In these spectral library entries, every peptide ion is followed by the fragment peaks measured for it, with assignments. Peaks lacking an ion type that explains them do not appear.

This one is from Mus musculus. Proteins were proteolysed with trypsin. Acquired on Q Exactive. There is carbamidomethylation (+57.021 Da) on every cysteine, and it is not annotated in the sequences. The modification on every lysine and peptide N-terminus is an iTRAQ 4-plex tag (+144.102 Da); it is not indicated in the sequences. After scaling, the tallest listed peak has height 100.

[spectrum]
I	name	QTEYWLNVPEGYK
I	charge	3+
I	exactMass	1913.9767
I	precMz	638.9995
ProductMz;rel_int (%);label
737.396;100;y5
666.322;88;b4
511.300;61;y3
291.215;60;y1
852.402;48;b5
503.259;40;b3
159.092;38;imm W
136.076;23;imm Y
369.201;23;y5++
1079.529;20;b7
145.109;19;whole tag
965.487;19;b6
824.410;17;a5
622.334;16;y4-H2O
199.108;15;internal-PE-CO
454.279;14;y2
273.168;14;b1
227.103;14;internal-PE
228.134;10;internal-LN
284.124;8;internal-PEG
374.216;5;b2
719.386;4;y5-H2O
360.196;4;y5-H2O++
Probability correct: 0.99

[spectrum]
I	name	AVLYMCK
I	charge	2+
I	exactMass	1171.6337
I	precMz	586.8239
ProductMz;rel_int (%);label
451.246;100;y2
745.350;95;y4
582.287;86;y3
315.215;83;b2
216.146;69;b1
858.434;63;y5
428.299;62;b3
291.215;58;y1
145.108;43;whole tag
957.502;30;y6
188.150;28;a1
287.220;23;a2
591.362;20;b4
400.305;17;a3
563.367;10;a4
136.076;10;imm Y
133.043;8;imm C(cam)
277.154;8;internal-LY
434.219;7;y2-NH3
213.160;6;internal-VL
249.160;5;internal-LY-CO
722.400;5;b5
376.222;4;internal-VLY
185.164;3;internal-VL-CO
433.234;2;y2-H2O
Probability correct: 0.99

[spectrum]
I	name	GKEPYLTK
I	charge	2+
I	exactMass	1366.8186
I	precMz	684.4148
ProductMz;rel_int (%);label
603.371;100;b3
765.463;93;y5
392.262;76;y2
291.214;73;y1
575.375;45;a3
474.328;42;b2
863.487;31;b5
145.109;29;whole tag
446.333;29;a2
505.346;28;y3
835.491;22;a5
976.572;19;b6
700.425;16;b4
948.578;13;a6
432.246;12;b5++
668.406;11;y4
261.123;11;internal-PY
894.509;10;y6
876.497;10;y6-H2O
1059.606;10;b7-H2O
402.245;9;internal-KE
747.452;8;y5-H2O
675.412;8;precursor-H2O++
136.075;8;imm Y
374.252;7;y2-H2O
233.128;6;internal-PY-CO
350.714;6;b4++
174.135;6;a1
583.855;6;y7++
202.130;6;b1
Probability correct: 0.99